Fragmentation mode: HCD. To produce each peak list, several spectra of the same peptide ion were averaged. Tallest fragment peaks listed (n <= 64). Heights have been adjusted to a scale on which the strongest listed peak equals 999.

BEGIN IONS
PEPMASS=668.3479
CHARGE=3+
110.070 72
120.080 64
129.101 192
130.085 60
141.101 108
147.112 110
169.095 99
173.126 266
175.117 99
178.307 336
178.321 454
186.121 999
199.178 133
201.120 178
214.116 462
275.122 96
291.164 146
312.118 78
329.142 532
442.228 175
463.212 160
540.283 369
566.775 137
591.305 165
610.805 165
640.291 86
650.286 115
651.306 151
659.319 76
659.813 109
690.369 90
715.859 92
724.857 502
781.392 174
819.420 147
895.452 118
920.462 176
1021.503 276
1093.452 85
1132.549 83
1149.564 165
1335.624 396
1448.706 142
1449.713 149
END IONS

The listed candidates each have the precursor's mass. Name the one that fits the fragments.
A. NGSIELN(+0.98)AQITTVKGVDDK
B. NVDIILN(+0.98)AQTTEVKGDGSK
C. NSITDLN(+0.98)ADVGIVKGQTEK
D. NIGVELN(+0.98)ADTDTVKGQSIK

Option: B; peptide: NVDIILN(+0.98)AQTTEVKGDGSK. The b and y ion matches total 1 for A, 18 for B, 2 for C and 1 for D.

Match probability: 0.99
Explained peaks:
129.101: y1-H2O
130.085: y1-NH3
147.112: y1
186.121: a2
214.116: b2
291.164: y3
312.118: b3-NH3
329.142: b3
442.228: b4
463.212: y5
566.775: y11-NH3²⁺
591.305: y6
610.805: y12²⁺
659.319: y13-H2O²⁺
659.813: y13-NH3²⁺
690.369: y7
715.859: y14-H2O²⁺
724.857: y14²⁺
781.392: y15²⁺
819.420: y8
895.452: y17²⁺
920.462: y9
1021.503: y10
1132.549: y11-NH3
1149.564: y11
1335.624: y13
1448.706: y14
1449.713: y14 iso1